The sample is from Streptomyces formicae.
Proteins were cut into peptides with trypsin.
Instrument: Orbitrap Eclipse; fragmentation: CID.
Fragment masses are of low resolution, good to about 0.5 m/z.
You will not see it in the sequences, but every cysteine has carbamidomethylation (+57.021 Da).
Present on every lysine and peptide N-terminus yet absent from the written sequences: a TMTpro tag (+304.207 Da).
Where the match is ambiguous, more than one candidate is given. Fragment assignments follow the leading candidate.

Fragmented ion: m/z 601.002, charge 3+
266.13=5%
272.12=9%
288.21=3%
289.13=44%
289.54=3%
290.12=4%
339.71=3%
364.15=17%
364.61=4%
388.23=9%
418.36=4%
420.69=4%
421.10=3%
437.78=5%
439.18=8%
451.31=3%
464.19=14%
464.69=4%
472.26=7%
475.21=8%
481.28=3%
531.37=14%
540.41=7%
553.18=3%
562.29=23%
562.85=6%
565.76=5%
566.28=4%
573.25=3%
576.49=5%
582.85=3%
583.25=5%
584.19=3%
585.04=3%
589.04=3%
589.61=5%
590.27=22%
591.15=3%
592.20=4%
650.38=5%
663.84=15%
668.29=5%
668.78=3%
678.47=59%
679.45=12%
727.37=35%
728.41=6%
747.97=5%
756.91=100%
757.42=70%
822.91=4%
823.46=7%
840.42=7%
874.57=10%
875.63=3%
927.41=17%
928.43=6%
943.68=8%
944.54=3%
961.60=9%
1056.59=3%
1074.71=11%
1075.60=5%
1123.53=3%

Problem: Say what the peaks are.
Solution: 289.13 is y2 +NR, 475.21 is y4 +AD, 590.27 is y5 +D, 727.37 is y6 +H, 364.15 is y6++, 840.42 is y7 +I, 420.69 is y7++, 927.41 is y8 +S, 464.19 is y8++, 1123.53 is y10 +PV, 562.29 is y10++, 418.36 is b1 +I, 531.37 is b2 +I, 678.47 is b3 +F, 388.23 is b4++ +P, 874.57 is b5 +V, 961.60 is b6 +S, 481.28 is b6++, 1074.71 is b7 +I, 663.84 is b9++ +HD, 756.91 is b11++ +AD, 272.12 is y2-NH3, 573.25 is y5-NH3, 650.38 is a3, 591.15 is y5 13C, 679.45 is b3 13C, 728.41 is y6 13C, 875.63 is b5 13C, 928.43 is y8 13C, 1075.60 is b7 13C

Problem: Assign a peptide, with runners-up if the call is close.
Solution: IIFPVSIHDADNR
Match confidence: secure, 99%

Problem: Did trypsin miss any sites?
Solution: None present.